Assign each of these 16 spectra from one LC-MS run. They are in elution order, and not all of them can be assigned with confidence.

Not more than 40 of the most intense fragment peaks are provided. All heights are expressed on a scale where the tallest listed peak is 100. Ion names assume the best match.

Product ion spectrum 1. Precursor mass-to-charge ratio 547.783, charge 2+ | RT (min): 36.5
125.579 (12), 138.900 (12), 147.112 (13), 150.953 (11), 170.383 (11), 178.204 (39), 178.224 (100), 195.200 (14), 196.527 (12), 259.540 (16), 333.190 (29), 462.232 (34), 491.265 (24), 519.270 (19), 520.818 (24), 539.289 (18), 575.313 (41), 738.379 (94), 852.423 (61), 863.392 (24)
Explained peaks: [(333.190, "y3 +TGR"), (462.232, "y4 +E"), (575.313, "y5 +L"), (738.379, "y6 +Y"), (852.423, "y7 +N")]
Best match: K[GG]NYLETGR
Confidence: 0.99
Could also be: none
Matched intensity: 43% | Order taken from the database: T6-R8

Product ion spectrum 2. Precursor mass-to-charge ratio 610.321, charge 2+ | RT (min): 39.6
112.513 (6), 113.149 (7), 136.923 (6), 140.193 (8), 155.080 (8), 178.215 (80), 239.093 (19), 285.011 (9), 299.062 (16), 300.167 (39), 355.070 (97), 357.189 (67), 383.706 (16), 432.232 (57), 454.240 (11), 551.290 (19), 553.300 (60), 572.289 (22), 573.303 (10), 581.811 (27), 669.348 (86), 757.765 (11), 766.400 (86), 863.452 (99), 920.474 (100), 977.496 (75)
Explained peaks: [(572.289, "y4"), (669.348, "y5 +P"), (766.400, "y6 +P"), (383.706, "y6^2"), (863.452, "y7 +P"), (432.232, "y7^2"), (920.474, "y8 +G"), (977.496, "y9 +G"), (300.167, "b2 +K[GG]G"), (357.189, "b3 +G"), (454.240, "b4 +P"), (551.290, "b5 +P"), (155.080, "GP internal")]
Best match: K[GG]GGPPPPNWR
Confidence: 0.99
Could also be: none
Matched intensity: 66% | Order taken from the database: P7-R10

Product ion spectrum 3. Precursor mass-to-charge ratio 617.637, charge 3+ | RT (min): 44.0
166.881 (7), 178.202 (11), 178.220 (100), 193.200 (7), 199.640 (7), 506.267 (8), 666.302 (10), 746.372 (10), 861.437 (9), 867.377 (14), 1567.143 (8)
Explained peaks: [(506.267, "y4"), (666.302, "y5 +C[Carbamidomethyl]"), (867.377, "y7 +NS")]
Best match: LK[GG]GHTSFVNSC[Carbamidomethyl]YPAR
Confidence: 0.60
Could also be: anything else - 0.40

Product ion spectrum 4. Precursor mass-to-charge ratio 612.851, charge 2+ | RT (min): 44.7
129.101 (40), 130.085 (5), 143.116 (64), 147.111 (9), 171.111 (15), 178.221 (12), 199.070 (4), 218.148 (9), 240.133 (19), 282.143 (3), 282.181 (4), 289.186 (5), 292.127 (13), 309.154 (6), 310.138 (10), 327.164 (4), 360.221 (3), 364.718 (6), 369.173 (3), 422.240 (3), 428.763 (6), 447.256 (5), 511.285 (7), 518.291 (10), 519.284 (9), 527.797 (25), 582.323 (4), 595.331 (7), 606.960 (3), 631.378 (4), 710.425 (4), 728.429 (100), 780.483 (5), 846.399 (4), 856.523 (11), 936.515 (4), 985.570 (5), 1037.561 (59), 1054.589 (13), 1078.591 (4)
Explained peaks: [(147.111, "y1 +K"), (218.148, "y2 +A"), (289.186, "y3 +A"), (936.515, "b7"), (1078.591, "b9 +AA"), (129.101, "y1-H2O"), (130.085, "y1-NH3")]
Best match: KRYGRFQAAK
Confidence: 0.90
Could also be: none
Matched intensity: 14% | Order taken from the database: K1-Q7

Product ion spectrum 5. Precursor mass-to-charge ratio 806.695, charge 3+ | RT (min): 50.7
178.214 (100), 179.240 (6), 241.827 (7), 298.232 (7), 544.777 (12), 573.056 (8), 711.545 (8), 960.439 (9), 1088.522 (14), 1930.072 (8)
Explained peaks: [(1088.522, "y8"), (544.777, "y8^2")]
Best match: EENQAGPEATTSDPQDLDMK[GG]K
Confidence: 0.50
Could also be: EENQAGPEATTSDPQDLDMKK[GG] - 0.10; anything else - 0.40

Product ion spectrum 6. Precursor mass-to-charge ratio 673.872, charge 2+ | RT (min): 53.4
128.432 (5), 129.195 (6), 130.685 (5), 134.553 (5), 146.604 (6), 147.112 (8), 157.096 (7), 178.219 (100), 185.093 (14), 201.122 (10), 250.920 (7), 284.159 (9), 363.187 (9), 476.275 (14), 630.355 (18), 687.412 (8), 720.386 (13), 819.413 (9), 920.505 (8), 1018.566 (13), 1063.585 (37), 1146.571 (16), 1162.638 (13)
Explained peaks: [(147.112, "y1 +K"), (363.187, "y3 +SE"), (476.275, "y4 +L"), (720.386, "y6 +IM"), (1063.585, "y8 +TK[GG]"), (1162.638, "y9 +V"), (630.355, "y10^2 +P"), (185.093, "b2 +SP"), (284.159, "b3 +V"), (157.096, "a2"), (201.122, "VT internal")]
Best match: SPVTK[GG]IMLSEK
Confidence: 0.99
Could also be: none
Matched intensity: 45% | Order taken from the database: T4-K5, I6-M7, S9-E10

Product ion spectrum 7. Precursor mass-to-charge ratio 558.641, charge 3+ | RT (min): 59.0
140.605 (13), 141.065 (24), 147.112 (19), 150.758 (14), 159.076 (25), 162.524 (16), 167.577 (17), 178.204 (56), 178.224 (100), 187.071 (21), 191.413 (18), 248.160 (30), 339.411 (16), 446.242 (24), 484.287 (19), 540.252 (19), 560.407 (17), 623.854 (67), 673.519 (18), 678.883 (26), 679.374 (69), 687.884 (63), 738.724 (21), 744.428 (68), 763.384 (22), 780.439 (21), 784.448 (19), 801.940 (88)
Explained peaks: [(147.112, "y1 +K"), (248.160, "y2 +T"), (763.384, "y7"), (446.242, "y8^2 +K"), (623.854, "y10^2 +K[GG]L"), (687.884, "y11^2 +Q"), (744.428, "y12^2 +L"), (801.940, "y13^2 +D"), (187.071, "b2 +AD"), (678.883, "y11-H2O^2"), (679.374, "y11-NH3^2"), (159.076, "a2"), (484.287, "LQK[GG] internal")]
Best match: ADLQK[GG]LKDELASTK
Confidence: 0.95
Could also be: none
Matched intensity: 58% | Order taken from the database: K5-L6, D8-S12

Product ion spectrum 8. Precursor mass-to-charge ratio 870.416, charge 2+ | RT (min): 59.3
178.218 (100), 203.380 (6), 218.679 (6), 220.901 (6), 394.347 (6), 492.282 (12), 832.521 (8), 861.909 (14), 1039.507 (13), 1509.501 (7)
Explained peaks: [(492.282, "y4"), (1039.507, "y9"), (861.909, "parent-NH3^2")]
Best match: QTK[GG]NDPFTSDPFTK
Confidence: 0.60
Could also be: anything else - 0.40

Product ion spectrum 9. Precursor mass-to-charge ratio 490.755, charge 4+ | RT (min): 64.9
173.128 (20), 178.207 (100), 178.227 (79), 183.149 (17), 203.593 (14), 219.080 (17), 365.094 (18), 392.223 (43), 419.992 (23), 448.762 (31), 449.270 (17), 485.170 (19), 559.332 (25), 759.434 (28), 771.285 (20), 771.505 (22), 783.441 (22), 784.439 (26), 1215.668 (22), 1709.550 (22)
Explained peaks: [(783.441, "y7"), (392.223, "y7^2"), (448.762, "y8^2 +L"), (219.080, "a2")]
Best match: DMK[GG]SNNIFLHEGLTVK
Confidence: 0.60
Could also be: anything else - 0.40

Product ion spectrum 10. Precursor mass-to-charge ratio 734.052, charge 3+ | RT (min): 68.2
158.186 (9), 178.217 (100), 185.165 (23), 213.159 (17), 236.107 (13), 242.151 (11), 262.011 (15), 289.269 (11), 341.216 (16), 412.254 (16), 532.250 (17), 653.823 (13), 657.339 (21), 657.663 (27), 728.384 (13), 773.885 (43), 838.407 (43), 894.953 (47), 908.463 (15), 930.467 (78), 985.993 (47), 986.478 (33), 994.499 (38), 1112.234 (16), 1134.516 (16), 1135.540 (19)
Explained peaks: [(532.250, "y5"), (1134.516, "y10"), (773.885, "y13^2 +GLK[GG]"), (838.407, "y14^2 +E"), (894.953, "y15^2 +L"), (930.467, "y16^2 +A"), (994.499, "y17^2 +Q"), (213.159, "b2 +VL"), (341.216, "b3 +Q"), (412.254, "b4 +A"), (985.993, "y17-NH3^2"), (185.165, "a2"), (728.384, "parent-NH3^3"), (242.151, "LQ internal")]
Best match: VLQALEGLK[GG]MVEKDQDGGR
Confidence: 0.90
Could also be: none
Matched intensity: 59% | Order taken from the database: V1-L2, G7-K9, M10-D14, Q15-R19

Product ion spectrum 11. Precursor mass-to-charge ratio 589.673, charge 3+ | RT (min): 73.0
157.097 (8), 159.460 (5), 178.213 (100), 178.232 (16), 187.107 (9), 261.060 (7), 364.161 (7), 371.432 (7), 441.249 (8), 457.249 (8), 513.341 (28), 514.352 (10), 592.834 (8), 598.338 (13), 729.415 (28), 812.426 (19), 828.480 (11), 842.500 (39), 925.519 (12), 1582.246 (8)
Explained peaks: [(513.341, "y5"), (729.415, "y7 +SE"), (842.500, "y8 +L"), (457.249, "b3 +DVK[GG]"), (812.426, "b7"), (925.519, "b8 +L"), (187.107, "a2")]
Best match: DVK[GG]AGNILLSEPGLVK
Confidence: 0.90
Could also be: none
Matched intensity: 41% | Order taken from the database: D1-K3, A4-I7, S10-E11, P12-K16

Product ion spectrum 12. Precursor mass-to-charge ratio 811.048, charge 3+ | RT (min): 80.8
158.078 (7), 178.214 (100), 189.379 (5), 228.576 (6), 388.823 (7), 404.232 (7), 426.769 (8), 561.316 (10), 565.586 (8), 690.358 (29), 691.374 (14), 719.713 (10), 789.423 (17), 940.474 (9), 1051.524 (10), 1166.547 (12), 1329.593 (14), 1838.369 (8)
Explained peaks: [(561.316, "y4"), (690.358, "y5 +E"), (789.423, "y6 +V"), (1051.524, "y8 +DF"), (1166.547, "y9 +D"), (1329.593, "y10 +Y")]
Best match: AEKEC[Carbamidomethyl]K[GG]IEYDDFVEC[Carbamidomethyl]LLR
Confidence: 0.45
Could also be: AEK[GG]EC[Carbamidomethyl]KIEYDDFVEC[Carbamidomethyl]LLR - 0.40

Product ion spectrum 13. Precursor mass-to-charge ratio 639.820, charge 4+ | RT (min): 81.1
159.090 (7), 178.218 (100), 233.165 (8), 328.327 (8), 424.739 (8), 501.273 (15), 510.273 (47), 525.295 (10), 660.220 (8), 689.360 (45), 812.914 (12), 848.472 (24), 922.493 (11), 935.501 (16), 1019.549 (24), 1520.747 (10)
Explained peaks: [(501.273, "y4"), (848.472, "y7 +PIH"), (424.739, "y7^2"), (935.501, "y8 +S"), (689.360, "b5"), (1520.747, "y13-H2O")]
Best match: K[GG]GLEFPMTDLDM[Oxidation]LSPIHTPQR
Confidence: 0.35
Could also be: K[GG]GLEFPM[Oxidation]TDLDMLSPIHTPQR - 0.25; anything else - 0.40

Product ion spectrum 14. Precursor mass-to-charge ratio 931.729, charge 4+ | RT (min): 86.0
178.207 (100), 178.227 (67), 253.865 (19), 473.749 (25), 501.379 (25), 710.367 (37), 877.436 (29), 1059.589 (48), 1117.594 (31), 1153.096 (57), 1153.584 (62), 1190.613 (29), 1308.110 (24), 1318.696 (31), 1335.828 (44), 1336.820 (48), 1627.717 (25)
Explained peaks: [(1117.594, "y10"), (1153.096, "y20^2"), (473.749, "b8^2"), (1059.589, "b9 +I"), (1190.613, "b10 +M"), (1318.696, "b11 +Q"), (710.367, "b12^2 +T")]
Best match: LVTREEFAIMQTPAGELYDK[GG]SIIQSAQQDSIK
Confidence: 0.60
Could also be: anything else - 0.40

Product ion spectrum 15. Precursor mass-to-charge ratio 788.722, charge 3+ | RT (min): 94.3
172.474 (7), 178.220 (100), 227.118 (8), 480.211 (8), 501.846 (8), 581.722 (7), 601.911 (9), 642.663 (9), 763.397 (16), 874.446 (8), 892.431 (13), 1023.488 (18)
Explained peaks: [(763.397, "y6"), (892.431, "y7 +E"), (1023.488, "y8 +M"), (874.446, "y7-H2O")]
Best match: NK[GG]GIIWGEDTLMEYLENPK
Confidence: 0.60
Could also be: anything else - 0.40

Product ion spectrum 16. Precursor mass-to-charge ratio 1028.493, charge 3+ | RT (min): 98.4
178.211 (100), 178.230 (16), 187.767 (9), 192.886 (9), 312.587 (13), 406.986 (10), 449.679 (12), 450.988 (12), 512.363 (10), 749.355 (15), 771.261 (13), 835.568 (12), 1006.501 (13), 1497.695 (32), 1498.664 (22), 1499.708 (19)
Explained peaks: [(1006.501, "y9"), (1497.695, "y13"), (749.355, "y13^2")]
Best match: GK[GG]DYFLTISGNYLPSC[Carbamidomethyl]FGTSLEALC[Carbamidomethyl]R
Confidence: 0.60
Could also be: anything else - 0.40

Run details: The biological source of the sample is Homo sapiens. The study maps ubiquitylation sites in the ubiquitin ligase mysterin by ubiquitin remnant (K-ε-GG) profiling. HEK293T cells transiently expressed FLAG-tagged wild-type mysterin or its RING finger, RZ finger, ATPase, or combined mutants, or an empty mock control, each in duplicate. Experimental condition: strain: HEK293T; material: cells; genotype: mysterin ATPase mutant (K2426A/K2775A) overexpression; extract: K-ε-GG ubiquitin remnant peptide enrichment. Enzyme used for proteolysis: trypsin. Instrument used: Orbitrap Fusion Lumos. Fragmentation used: HCD.